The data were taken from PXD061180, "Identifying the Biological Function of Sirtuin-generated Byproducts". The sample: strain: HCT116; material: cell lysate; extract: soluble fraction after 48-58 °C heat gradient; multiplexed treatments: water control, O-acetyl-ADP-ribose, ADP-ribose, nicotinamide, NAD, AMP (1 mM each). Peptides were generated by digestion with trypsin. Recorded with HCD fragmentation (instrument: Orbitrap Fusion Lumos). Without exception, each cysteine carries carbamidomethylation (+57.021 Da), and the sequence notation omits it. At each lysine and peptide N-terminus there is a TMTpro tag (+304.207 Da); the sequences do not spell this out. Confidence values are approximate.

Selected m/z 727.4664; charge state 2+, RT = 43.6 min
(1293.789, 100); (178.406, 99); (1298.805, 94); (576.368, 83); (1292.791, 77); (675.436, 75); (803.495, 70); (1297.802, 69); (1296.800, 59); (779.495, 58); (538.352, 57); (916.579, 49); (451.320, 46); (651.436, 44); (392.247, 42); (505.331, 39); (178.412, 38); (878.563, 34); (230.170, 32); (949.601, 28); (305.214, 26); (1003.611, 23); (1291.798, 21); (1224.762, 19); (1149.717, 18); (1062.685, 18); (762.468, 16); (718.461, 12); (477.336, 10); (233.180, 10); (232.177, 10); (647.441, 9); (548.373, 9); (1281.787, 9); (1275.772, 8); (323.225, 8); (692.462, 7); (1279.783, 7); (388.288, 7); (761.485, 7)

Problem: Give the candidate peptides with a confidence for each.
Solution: {"SLAVQLSK": "99%"}

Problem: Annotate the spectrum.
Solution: 305.214 (tag ion), 392.247 (b1), 451.320 (y1), 477.336 (a2), 505.331 (b2), 538.352 (y2), 548.373 (a3), 576.368 (b3), 647.441 (a4), 651.436 (y3), 675.436 (b4), 718.461 (precursor-H2O++), 761.485 (y4-H2O), 762.468 (y4-NH3), 779.495 (y4), 803.495 (b5), 878.563 (y5), 916.579 (b6), 949.601 (y6), 1003.611 (b7), 1062.685 (y7)